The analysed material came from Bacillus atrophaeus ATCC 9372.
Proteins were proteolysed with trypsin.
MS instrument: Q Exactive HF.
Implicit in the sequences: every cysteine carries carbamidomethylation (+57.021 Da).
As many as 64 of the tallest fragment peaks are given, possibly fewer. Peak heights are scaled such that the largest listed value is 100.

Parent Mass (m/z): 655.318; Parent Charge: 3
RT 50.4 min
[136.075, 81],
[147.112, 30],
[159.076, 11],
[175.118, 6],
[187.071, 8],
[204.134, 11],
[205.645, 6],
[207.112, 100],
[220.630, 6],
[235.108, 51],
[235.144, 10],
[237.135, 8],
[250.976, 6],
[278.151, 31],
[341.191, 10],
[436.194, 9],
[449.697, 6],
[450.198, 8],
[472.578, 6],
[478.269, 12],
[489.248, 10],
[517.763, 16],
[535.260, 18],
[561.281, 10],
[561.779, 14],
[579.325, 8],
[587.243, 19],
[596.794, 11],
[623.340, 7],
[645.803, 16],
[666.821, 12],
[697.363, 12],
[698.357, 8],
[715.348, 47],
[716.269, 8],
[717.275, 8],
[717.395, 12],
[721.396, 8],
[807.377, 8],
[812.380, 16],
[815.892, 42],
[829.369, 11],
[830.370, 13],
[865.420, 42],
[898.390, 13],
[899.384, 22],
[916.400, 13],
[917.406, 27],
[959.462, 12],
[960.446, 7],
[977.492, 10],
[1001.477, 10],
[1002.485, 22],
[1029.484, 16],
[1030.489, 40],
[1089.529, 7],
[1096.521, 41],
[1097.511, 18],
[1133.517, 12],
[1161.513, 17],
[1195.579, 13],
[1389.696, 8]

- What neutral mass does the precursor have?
  The expression (m/z − 1.00728) × 3 evaluates to 1962.932 Da.

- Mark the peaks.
  147.112 is y1, 204.134 is y2, 341.191 is y3, 697.363 is y6, 812.380 is y7, 959.462 is y8, 1096.521 is y9, 1195.579 is y10, 666.821 is y11²⁺, 715.348 is y12²⁺, 815.892 is y14²⁺, 865.420 is y15²⁺, 235.108 is b2, 535.260 is b5, 807.377 is y14-NH3²⁺, 207.112 is a2, 237.135 is internal HV, 436.194 is internal SNPH, 136.075 is immonium Y

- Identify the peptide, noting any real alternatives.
    AYVSNPHVHFDLNEHGK: 99%
Probably mixed in: REEGDEISLMK, 2+, precursor 653.82. Ions: 278.151 is y2, 478.269 is y4, 587.243 is b5, 829.369 is b7, 916.400 is b8, 1029.484 is b9